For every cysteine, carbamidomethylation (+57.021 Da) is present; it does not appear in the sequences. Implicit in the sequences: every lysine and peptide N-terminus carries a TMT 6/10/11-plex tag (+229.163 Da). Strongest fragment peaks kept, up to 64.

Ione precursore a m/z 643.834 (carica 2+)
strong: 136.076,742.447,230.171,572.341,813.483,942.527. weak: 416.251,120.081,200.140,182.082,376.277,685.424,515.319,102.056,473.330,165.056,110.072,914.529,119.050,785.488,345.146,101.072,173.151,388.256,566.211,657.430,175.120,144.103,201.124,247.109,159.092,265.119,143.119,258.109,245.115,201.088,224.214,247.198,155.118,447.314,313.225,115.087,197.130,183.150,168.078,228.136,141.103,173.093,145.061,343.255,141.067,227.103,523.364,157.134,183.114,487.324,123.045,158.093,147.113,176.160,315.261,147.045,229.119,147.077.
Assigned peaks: 182.082 = y1 +Y | 345.146 = y2 +Y | 416.251 = b1 +W | 515.319 = b2 +V | 572.341 = b3 +G | 685.424 = b4 +I | 742.447 = b5 +G | 813.483 = b6 +A | 942.527 = b7 +E | 388.256 = a1 | 487.324 = a2 | 657.430 = a4 | 785.488 = a6 | 914.529 = a7 | 173.093 = internal AE-CO | 201.088 = internal AE | 228.136 = internal GIG | 258.109 = internal GAE | 102.056 = immonium E | 136.076 = immonium Y | 159.092 = immonium W | 230.171 = intact tag
Plausible peptides:
1. WVGIGAEYY	99%
Modifications: only the fixed ones
Chemical formula: C60[13C]4H88N11[15N]O16
Backbone bonds with an ion: 8 of 8
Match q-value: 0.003
Source protein: Hypothetical membrane associated protein (H16_A0407, Q0KEL4)
Location: 89-97
Protein's organism: Cupriavidus necator

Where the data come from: The sample analysed here came from Cupriavidus necator H16. For digestion, trypsin was used. Instrument for these spectra: Q Exactive. Fragment peaks have been charge-reduced to 1+ wherever their charge could be determined.